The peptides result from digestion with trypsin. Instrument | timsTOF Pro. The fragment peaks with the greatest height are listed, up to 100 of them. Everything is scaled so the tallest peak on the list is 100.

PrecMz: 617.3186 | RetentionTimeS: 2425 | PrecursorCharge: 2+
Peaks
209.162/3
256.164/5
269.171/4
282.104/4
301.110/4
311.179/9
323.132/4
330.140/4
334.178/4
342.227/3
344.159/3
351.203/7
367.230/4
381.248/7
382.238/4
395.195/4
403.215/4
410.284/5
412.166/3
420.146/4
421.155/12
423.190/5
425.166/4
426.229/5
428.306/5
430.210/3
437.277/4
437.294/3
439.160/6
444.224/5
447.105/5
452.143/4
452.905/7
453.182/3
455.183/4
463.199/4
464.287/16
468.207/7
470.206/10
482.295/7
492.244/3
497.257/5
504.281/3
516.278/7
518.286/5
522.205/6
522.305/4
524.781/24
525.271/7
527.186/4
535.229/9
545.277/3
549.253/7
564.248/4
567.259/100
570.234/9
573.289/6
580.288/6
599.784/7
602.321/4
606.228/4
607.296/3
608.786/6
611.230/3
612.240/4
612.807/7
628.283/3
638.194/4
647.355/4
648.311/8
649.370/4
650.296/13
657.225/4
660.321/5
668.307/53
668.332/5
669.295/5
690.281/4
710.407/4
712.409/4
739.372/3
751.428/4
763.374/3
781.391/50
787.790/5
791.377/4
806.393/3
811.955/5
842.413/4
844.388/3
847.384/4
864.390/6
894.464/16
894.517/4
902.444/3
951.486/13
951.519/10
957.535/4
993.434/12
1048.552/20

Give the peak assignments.
y3 +C(+57.02)YK 470.206
y4 +P 567.259
y5 +T 668.307
y6 +L 781.391
y7 +L 894.464
y8 +G 951.486
y9 +P 1048.552
y9++ 524.781
y3-NH3 453.182
y4-H2O 549.253
y5-H2O 650.296
y6-H2O 763.374
y10-NH3++ 580.288
b4-NH3 323.132
b7-H2O 649.370
int. PGLL 381.248
int. PC(+57.02)Y 421.155
int. PGLLT 482.295
int. TPC(+57.02)Y 522.205

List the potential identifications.
- GQPGLLTPC(+57.02)YK [0.99]

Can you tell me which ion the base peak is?
The peak at m/z 567.259 comes from y4, that is, the last 4 residues (PCYK), charge 1+.

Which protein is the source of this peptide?
Beta-hexosaminidase (LOC113043549, A0A6P6JGK0, Carassius auratus), residues 277 to 287; number of other genes with the same peptide: 32.

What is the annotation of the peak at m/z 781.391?
The ion at m/z 781.391 is y6, corresponding to the last 6 residues (LTPCYK), charge 1+.

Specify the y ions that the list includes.
y3, y4, y5, y6, y7, y8 and y9.